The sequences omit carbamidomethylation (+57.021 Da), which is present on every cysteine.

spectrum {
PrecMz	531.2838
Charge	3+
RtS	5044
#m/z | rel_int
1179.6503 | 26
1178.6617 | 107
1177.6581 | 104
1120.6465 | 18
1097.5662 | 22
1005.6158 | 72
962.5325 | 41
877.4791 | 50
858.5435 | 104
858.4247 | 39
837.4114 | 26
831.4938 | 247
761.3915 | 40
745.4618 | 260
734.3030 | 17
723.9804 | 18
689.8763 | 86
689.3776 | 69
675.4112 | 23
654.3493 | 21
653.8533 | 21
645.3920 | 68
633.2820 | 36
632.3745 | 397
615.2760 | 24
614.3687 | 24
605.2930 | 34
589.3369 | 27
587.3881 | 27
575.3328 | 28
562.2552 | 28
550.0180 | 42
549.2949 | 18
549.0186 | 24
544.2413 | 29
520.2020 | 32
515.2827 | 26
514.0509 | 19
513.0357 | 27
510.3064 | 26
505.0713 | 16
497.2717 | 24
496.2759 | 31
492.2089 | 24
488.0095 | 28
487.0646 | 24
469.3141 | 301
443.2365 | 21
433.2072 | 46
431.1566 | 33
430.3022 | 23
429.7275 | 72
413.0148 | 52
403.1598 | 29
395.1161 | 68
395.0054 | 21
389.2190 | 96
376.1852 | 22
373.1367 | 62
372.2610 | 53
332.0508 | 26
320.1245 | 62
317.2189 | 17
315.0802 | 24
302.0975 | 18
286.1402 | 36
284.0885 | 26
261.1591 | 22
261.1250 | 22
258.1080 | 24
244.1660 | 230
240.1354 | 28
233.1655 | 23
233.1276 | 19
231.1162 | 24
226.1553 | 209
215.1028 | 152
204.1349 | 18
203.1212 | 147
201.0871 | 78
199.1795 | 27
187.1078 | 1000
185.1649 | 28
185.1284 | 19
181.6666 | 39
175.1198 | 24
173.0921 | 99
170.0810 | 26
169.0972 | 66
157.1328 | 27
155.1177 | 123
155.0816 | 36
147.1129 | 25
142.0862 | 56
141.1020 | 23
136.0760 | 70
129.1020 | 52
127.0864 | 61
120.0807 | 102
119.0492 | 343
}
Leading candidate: DVAEGDFLIYPKPK [confident]
Molecular formula: C75H114N16O22 | Mass error: +0.1 ppm | Cleavages seen: 12 of 13
Peak assignments:
147.11 → y1
244.17 → y2
372.26 → y3
469.31 → y4
632.37 → y5
745.46 → y6
858.54 → y7
1005.62 → y8
1120.65 → y9
1177.66 → y10
589.34 → y10^2
653.85 → y11^2
689.38 → y12^2
215.10 → b2
286.14 → b3
734.30 → b7
129.10 → y1-H2O
226.16 → y2-H2O
187.11 → a2
173.09 → int. AE-CO
201.09 → int. AE
233.13 → int. YP-CO
233.17 → int. FL-CO
258.11 → int. AEG
261.13 → int. YP
261.16 → int. FL
284.09 → int. EGD-H2O
302.10 → int. EGD
320.12 → int. GDF
373.14 → int. AEGD
376.19 → int. DFL
389.22 → int. YPK
433.21 → int. GDFL
120.08 → imm F
136.08 → imm Y
654.35 → y11^2 iso1
689.88 → y12^2 iso1
1178.66 → y10 iso1

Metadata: Biological source: Mycobacterium tuberculosis H37Rv. Cleaved with trypsin. For these measurements the instrument was Orbitrap Eclipse.